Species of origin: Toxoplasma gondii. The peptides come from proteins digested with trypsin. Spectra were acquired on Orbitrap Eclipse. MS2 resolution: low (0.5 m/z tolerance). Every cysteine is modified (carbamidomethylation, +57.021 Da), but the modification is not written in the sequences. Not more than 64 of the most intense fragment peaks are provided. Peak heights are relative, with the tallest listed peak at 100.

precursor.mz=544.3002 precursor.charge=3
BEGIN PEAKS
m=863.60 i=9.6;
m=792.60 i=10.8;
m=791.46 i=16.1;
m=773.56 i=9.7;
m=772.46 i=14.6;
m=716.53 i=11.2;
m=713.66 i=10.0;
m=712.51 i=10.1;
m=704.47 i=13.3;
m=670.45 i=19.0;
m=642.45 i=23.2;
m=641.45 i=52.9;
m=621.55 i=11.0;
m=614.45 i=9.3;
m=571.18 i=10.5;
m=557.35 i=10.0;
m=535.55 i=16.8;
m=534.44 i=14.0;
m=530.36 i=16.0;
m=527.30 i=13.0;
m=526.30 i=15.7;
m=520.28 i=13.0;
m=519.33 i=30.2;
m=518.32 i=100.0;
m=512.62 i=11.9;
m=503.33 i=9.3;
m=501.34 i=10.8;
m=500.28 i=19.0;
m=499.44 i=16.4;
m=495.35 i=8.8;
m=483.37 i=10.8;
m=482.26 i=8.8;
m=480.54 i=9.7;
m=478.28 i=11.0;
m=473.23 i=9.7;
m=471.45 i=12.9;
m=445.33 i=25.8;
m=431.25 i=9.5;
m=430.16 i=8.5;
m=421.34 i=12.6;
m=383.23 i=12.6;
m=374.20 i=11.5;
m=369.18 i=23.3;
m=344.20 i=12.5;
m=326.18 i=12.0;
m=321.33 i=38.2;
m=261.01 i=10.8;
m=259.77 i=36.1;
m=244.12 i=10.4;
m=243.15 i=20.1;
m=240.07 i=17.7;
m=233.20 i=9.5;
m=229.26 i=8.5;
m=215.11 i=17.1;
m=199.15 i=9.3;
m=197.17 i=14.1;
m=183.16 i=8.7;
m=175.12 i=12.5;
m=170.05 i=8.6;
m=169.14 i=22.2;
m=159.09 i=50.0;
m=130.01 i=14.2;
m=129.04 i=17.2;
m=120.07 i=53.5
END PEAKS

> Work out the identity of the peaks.
- y3, 374.20
- y4, 445.33
- y6, 641.45
- y6^2, 321.33
- y7, 712.51
- y12^2, 621.55
- b2, 243.15
- b7, 772.46
- imm(F), 120.07
- y6+i, 642.45

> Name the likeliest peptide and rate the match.
#1 LEFPVEGFAPVANLK 0.99

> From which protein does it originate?
DEAD box protein 1 (TGME49_207430, S8FF75), residues 244 to 258.

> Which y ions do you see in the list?
y3, y4, y6, y7 and y12.

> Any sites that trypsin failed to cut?
None were missed.